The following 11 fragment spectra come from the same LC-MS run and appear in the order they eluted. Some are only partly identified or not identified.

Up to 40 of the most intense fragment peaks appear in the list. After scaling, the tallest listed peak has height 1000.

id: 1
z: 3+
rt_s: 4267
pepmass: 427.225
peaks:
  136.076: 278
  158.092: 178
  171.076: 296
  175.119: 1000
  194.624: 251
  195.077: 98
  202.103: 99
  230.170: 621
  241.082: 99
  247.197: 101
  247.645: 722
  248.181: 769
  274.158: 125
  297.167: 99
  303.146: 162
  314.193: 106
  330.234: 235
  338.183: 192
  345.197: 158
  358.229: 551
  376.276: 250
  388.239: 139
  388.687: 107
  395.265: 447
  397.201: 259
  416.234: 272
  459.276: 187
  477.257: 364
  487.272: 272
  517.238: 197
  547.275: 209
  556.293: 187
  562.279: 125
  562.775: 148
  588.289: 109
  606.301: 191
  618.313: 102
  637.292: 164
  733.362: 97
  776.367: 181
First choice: (tmt)-QESTE(-h2o)YRR 0.45; alternatively (tmt)-QES(-h2o)TEYRR 0.40
From protein: Vimentin (VIM, P08670)
Assignments (top candidate): Y immonium 136.076 | y1-NH3 158.092 | y1 175.119 | cleaved tag 230.170 | y3++ 247.645 | y2-NH3 314.193 | a1 330.234 | b1 358.229 | y6-NH3++ 388.687 | y6++ 397.201 | a2 459.276 | y3-NH3 477.257 | b2 487.272 | b3-H2O 556.293 | y4-NH3 588.289 | y6-NH3 776.367

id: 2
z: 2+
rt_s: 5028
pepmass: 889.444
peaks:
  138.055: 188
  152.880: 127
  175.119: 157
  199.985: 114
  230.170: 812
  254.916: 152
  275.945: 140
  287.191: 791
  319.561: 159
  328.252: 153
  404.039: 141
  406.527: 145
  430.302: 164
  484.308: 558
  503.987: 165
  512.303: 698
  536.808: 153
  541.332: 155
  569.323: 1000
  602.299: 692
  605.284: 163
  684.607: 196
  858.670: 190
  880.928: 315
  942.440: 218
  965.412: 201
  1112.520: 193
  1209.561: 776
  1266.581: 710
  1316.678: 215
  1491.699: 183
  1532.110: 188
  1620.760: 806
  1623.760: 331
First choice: (tmt)-GPQGPP(ox)GPGGEAGNQGR 0.35
Assignments: y1 175.119 | cleaved tag 230.170 | b1 287.191 | a3 484.308 | b3 512.303 | a4 541.332 | b4 569.323 | y6 602.299 | y13++ 605.284 | p-NH3++ 880.928 | y10 942.440 | y12 1112.520 | y13 1209.561 | y14 1266.581 | y16 1491.699

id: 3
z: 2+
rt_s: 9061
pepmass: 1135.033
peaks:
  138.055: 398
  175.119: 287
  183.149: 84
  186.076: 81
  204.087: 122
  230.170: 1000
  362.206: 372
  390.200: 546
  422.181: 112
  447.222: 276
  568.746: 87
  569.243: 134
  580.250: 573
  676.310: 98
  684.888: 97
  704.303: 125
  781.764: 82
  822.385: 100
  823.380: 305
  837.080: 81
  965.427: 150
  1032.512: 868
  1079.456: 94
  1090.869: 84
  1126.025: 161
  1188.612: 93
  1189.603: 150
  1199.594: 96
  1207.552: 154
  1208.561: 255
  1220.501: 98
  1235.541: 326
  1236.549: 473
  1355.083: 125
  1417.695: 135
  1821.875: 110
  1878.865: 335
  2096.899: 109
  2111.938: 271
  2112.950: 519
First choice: (tmt)-C(cam)GPC(cam)FNNGVPILEGTSC(cam)R selected as M+2 0.98
Mods: a TMT 6/10/11-plex tag on the N-terminus, carbamidomethylation on C1, carbamidomethylation on C4 and carbamidomethylation on C17
Matched intensity: 62%
Backbone bonds with an ion: 10 of 17
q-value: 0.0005
From protein: Complement component C8 alpha chain (C8A, P07357)
Assignments: y1 175.119 | cleaved tag 230.170 | a1 362.206 | b1 390.200 | y3 422.181 | b2 447.222 | y5 580.250 | a4 676.310 | b4 704.303 | y7 822.385 | b6 965.427 | y9 1032.512 | b7 1079.456 | y11 1188.612 | a9 1207.552 | a9 iso1 1208.561 | b9 1235.541 | b9 iso1 1236.549

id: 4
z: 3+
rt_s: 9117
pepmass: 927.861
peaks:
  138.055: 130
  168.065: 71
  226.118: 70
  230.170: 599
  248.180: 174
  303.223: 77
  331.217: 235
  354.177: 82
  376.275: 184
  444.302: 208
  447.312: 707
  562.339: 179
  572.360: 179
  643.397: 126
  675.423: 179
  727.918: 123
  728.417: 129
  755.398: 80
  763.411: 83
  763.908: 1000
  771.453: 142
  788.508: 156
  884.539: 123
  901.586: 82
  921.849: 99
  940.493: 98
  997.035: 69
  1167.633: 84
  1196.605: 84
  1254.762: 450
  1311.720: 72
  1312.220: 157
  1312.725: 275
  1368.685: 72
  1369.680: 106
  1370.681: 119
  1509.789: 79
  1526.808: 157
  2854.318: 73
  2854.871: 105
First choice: (tmt)-TIQAQLQERNDPQQLLLDAK(tmt) selected as M+1 0.99
Mods: a TMT 6/10/11-plex tag on the N-terminus and a TMT 6/10/11-plex tag on K20
Matched intensity: 75%
Backbone bonds with an ion: 13 of 19
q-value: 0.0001
From protein: Unconventional myosin-Vb (MYO5B, Q9ULV0)
Assignments: int(PQ) 226.118 | cleaved tag 230.170 | a1 303.223 | b1 331.217 | int(PQQ) 354.177 | y1 376.275 | b2 444.302 | y2 447.312 | y3 562.339 | b3 572.360 | b4 643.397 | y4 675.423 | b11-NH3++ 755.398 | b11++ 763.908 | b5 771.453 | y5 788.508 | b6 884.539 | y6 901.586 | p-NH3+++ 921.849 | b14++ 940.493 | b15++ 997.035 | b18++ 1167.633 | y9 1254.762 | b11-NH3 1509.789 | b11 1526.808

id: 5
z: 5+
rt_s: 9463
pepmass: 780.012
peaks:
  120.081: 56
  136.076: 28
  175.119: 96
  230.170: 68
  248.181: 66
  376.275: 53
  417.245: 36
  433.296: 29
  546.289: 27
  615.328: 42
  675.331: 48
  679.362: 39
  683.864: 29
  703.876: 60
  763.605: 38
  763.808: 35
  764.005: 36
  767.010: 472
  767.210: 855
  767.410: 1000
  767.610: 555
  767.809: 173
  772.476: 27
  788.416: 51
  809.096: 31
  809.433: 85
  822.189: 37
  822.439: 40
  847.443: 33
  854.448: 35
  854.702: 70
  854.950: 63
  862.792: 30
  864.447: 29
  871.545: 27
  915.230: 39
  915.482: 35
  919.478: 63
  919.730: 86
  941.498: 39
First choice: (tmt)-QEQIQAM(ox)PLADSQAVREQLRQEQALLEEIER selected as M+1 0.80; alternatively (tmt)-QEQIQAMP(ox)LADSQAVREQLRQEQALLEEIER selected as M+1 0.05
From protein: Plectin (PLEC, Q15149)
Assignments (top candidate): y1 175.119 | cleaved tag 230.170 | y3 417.245 | y4 546.289 | b3 615.328 | y5 675.331 | p-CH4SO^5 767.010 | p-CH4SO^5 iso1 767.210 | p-CH4SO^5 iso2 767.410 | p-CH4SO^5 iso3 767.610 | y6 788.416 | y20+++ 809.096 | y20+++ iso1 809.433 | y21+++ 847.443

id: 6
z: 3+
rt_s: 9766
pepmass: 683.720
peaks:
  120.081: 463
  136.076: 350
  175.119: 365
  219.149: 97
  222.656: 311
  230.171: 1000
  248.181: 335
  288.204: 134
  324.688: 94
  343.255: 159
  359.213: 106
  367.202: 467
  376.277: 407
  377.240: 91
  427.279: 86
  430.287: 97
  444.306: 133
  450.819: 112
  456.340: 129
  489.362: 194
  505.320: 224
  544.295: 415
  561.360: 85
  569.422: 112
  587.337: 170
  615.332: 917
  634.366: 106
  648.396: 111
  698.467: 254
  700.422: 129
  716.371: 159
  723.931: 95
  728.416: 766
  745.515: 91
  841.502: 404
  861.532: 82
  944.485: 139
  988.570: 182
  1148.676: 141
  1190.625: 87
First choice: (tmt)-EGQAIIFVIDSSDRLR selected as M+1 0.99
Mods: a TMT 6/10/11-plex tag on the N-terminus
Matched intensity: 66%
Backbone bonds with an ion: 10 of 15
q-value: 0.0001
From protein: ADP-ribosylation factor-like protein 6 (ARL6, Q9H0F7)
Assignments: F immonium 120.081 | y1 175.119 | y3++ 222.656 | cleaved tag 230.171 | y2 288.204 | b1 359.213 | y6++ 367.202 | y3-NH3 427.279 | y3 444.306 | b3 544.295 | a4 587.337 | b4 615.332 | a5 700.422 | y6-NH3 716.371 | b5 728.416 | b6 841.502 | y8-NH3 944.485 | b7 988.570 | y10-NH3 1190.625

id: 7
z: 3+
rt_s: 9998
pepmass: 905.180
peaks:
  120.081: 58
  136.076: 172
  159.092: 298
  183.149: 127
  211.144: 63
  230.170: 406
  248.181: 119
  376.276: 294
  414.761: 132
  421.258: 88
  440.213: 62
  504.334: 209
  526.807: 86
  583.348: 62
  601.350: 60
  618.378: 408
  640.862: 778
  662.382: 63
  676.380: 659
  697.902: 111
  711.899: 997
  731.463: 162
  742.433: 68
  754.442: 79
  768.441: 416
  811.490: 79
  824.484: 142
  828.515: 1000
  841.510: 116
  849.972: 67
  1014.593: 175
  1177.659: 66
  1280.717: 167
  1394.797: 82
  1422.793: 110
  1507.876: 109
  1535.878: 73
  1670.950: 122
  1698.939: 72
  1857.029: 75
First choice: (tmt)-LNRVEPNLDAALYWPLNQK(tmt) selected as M+1 0.99
Mods: a TMT 6/10/11-plex tag on the N-terminus and a TMT 6/10/11-plex tag on K19
Matched intensity: 93%
Backbone bonds with an ion: 13 of 18
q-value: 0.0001
From protein: Matrix metalloproteinase-19 (MMP19, Q99542)
Assignments: Y immonium 136.076 | W immonium 159.092 | int(PL-CO) 183.149 | int(PL) 211.144 | cleaved tag 230.170 | y1 376.276 | y5++ 414.761 | b5++ 421.258 | int(VEPN) 440.213 | y2 504.334 | b7++ 526.807 | b8++ 583.348 | y3-NH3 601.350 | y3 618.378 | b9++ 640.862 | b10++ 676.380 | b11++ 711.899 | y4 731.463 | b12++ 768.441 | y5-NH3 811.490 | b5-NH3 824.484 | y5 828.515 | b5 841.510 | b13++ 849.972 | y6 1014.593 | y7 1177.659 | b9 1280.717 | a11 1394.797 | b11 1422.793 | a12 1507.876 | b12 1535.878 | a13 1670.950 | b13 1698.939

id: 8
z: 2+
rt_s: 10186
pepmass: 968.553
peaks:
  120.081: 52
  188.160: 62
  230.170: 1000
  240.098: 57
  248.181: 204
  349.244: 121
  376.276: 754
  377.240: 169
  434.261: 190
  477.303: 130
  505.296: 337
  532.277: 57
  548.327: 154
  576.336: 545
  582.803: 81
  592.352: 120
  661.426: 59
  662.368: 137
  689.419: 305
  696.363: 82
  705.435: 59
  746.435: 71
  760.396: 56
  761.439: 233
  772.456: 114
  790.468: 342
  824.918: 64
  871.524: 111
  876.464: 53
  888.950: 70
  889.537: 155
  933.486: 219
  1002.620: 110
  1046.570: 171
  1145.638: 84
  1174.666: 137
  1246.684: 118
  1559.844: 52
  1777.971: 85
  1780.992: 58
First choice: (tmt)-FGAALTVLGDVNGDK(tmt) selected as M+1 0.99
Mods: a TMT 6/10/11-plex tag on the N-terminus and a TMT 6/10/11-plex tag on K15
Matched intensity: 83%
Backbone bonds with an ion: 13 of 14
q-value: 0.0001
Assignments: F immonium 120.081 | cleaved tag 230.170 | a1 349.244 | y1 376.276 | b1 377.240 | b2 434.261 | a3 477.303 | b3 505.296 | y3 548.327 | b4 576.336 | a5 661.426 | y4 662.368 | b5 689.419 | y5 761.439 | b6-H2O 772.456 | b6 790.468 | b7-H2O 871.524 | y6 876.464 | b7 889.537 | y7 933.486 | b8 1002.620 | y8 1046.570 | y9 1145.638 | b10 1174.666 | y10 1246.684

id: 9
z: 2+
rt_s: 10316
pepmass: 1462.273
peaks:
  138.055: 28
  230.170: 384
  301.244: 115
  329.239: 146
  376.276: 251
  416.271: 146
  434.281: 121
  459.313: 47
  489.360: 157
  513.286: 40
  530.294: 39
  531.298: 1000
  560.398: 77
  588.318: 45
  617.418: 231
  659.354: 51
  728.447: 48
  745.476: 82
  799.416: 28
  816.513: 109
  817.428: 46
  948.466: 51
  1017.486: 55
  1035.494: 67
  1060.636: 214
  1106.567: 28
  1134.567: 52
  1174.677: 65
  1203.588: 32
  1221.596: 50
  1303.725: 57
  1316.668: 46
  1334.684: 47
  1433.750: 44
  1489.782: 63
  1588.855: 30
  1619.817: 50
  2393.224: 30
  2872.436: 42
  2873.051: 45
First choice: (tmt)-VSN(deam)GAGTMSVSLVADENPFAQGALK(tmt) selected as M+1 0.90
Mods: a TMT 6/10/11-plex tag on the N-terminus, deamidation on N3 and a TMT 6/10/11-plex tag on K25
Matched intensity: 92%
Backbone bonds with an ion: 21 of 24
From protein: Gelsolin (GSN, P06396)
Assignments: cleaved tag 230.170 | a1 301.244 | b1 329.239 | y1 376.276 | b2 416.271 | y2 489.360 | b3-H2O 513.286 | b3 531.298 | y3 560.398 | b4 588.318 | y4 617.418 | b5 659.354 | y5-NH3 728.447 | y5 745.476 | b7-H2O 799.416 | y6 816.513 | b7 817.428 | b8 948.466 | b9-H2O 1017.486 | b9 1035.494 | y8 1060.636 | a10 1106.567 | b10 1134.567 | y9 1174.677 | b11-H2O 1203.588 | b11 1221.596 | y10 1303.725 | b12-H2O 1316.668 | b12 1334.684 | b13 1433.750 | y12 1489.782 | y13 1588.855 | b15 1619.817

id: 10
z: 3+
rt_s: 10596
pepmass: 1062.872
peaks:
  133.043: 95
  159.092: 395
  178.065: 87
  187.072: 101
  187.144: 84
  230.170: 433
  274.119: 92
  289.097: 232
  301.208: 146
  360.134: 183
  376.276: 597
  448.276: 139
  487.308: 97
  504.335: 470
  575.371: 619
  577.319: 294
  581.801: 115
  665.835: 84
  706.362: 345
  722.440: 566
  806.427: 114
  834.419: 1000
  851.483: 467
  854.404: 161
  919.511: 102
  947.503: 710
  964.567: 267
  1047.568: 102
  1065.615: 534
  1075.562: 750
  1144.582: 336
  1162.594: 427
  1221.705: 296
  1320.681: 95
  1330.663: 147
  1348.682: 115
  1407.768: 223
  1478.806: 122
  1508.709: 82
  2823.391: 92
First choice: (tmt)-AFEEQLQSWC(cam)QAAGEGVTLEFAQK(tmt) selected as M+1 0.99
Mods: a TMT 6/10/11-plex tag on the N-terminus, carbamidomethylation on C10 and a TMT 6/10/11-plex tag on K24
Matched intensity: 94%
Backbone bonds with an ion: 20 of 23
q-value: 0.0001
From protein: Aminoacylase-1 (ACY1, Q03154)
Assignments: C(cam) immonium 133.043 | W immonium 159.092 | int(GE) 187.072 | cleaved tag 230.170 | int(SW) 274.119 | int(C(cam)Q) 289.097 | b1 301.208 | int(C(cam)QA) 360.134 | y1 376.276 | b2 448.276 | y2-NH3 487.308 | y2 504.335 | y3 575.371 | b3 577.319 | b4 706.362 | y4 722.440 | a5 806.427 | b5 834.419 | y5 851.483 | a6 919.511 | b6 947.503 | y6 964.567 | a7 1047.568 | y7 1065.615 | b7 1075.562 | b8-H2O 1144.582 | b8 1162.594 | y9 1221.705 | a9 1320.681 | b9-H2O 1330.663 | b9 1348.682 | y11 1407.768 | y12 1478.806 | b10 1508.709

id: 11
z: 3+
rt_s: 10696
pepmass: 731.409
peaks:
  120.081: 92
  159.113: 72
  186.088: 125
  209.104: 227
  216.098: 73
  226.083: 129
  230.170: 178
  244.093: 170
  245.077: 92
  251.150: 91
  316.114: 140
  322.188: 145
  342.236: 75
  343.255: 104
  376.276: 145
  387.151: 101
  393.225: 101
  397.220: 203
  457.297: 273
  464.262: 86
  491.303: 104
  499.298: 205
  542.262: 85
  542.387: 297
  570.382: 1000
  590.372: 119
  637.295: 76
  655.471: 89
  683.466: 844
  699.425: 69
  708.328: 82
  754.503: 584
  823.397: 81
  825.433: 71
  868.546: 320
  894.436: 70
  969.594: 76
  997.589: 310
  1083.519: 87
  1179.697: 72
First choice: (tmt)-IGGILANELSVDEAALHAAV 0.90
Mods: a TMT 6/10/11-plex tag on the N-terminus
Matched intensity: 79%
Backbone bonds with an ion: 8 of 19
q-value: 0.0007
Assignments: int(AN) 186.088 | int(HA) 209.104 | int(NE-CO) 216.098 | int(NE-H2O) 226.083 | cleaved tag 230.170 | int(NE) 244.093 | int(DE) 245.077 | int(LH) 251.150 | int(DEA) 316.114 | int(ALH) 322.188 | b1 343.255 | int(DEAA) 387.151 | int(AALH) 393.225 | y4 397.220 | b3 457.297 | a4 542.387 | b4 570.382 | a5 655.471 | b5 683.466 | b6 754.503 | b7 868.546 | a8 969.594 | b8 997.589 | b10-H2O 1179.697

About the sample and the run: Organism(s): Homo sapiens. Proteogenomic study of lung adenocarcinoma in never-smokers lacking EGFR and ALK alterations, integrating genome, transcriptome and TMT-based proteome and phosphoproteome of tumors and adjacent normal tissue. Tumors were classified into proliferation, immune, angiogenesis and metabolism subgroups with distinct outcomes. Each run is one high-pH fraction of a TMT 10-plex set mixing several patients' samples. Experimental condition: material: lung tissue; clinical group: never-smoker lung adenocarcinoma without EGFR or ALK alteration; extract: tryptic peptides, high-pH reversed-phase fraction, global proteome; fraction: 17. Protein cleavage by trypsin. MS2 spectra: HCD, acquired on Q Exactive.